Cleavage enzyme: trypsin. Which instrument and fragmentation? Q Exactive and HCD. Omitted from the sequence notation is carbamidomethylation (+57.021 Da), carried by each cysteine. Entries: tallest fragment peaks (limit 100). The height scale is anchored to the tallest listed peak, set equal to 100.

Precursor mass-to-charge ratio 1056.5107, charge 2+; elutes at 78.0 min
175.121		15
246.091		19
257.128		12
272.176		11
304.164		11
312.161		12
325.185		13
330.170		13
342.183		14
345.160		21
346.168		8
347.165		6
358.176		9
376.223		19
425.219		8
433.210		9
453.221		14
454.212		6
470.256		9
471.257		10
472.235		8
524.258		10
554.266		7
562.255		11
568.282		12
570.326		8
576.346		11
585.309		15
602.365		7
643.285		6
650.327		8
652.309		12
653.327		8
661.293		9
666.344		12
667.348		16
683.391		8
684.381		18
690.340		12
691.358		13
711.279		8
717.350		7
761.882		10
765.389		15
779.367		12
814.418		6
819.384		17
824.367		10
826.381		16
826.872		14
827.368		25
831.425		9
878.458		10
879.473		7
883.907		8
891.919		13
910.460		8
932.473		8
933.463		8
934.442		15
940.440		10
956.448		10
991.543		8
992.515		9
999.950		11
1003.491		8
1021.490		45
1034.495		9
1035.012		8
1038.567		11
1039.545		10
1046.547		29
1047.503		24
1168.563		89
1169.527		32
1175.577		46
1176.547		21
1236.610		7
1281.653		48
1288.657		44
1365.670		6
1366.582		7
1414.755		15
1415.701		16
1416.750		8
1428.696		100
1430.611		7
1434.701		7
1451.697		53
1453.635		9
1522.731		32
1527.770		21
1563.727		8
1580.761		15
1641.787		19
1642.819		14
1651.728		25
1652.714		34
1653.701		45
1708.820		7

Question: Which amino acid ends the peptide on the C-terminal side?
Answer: It is arginine (R).

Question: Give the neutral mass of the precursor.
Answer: Take the m/z, subtract 1.00728, multiply what remains by 2, and you get 2111.007 Da.

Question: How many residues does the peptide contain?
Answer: Peptide length = 17 residues.

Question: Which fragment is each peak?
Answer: 175.121 is y1 | 304.164 is y2 | 433.210 is y3 | 562.255 is y4 | 690.340 is y5 | 819.384 is y6 | 932.473 is y7 | 1175.577 is y9 | 1288.657 is y10 | 1451.697 is y11 | 1522.731 is y12 | 761.882 is y12(2+) | 826.381 is y13(2+) | 891.919 is y14(2+) | 956.448 is y15(2+) | 999.950 is y16(2+) | 330.170 is b3 | 661.293 is b6 | 824.367 is b7 | 1434.701 is y11-NH3 | 717.350 is y11-H2O(2+) | 312.161 is b3-H2O | 643.285 is b6-H2O | 1047.503 is precursor-H2O(2+)

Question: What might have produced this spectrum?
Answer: LSEMEAYLENIEKEEER
Assignment confidence: 0.99

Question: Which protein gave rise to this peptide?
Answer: U3 small nucleolar ribonucleoprotein protein MPP10 (MPHOSPH10, O00566), residues 207 to 223.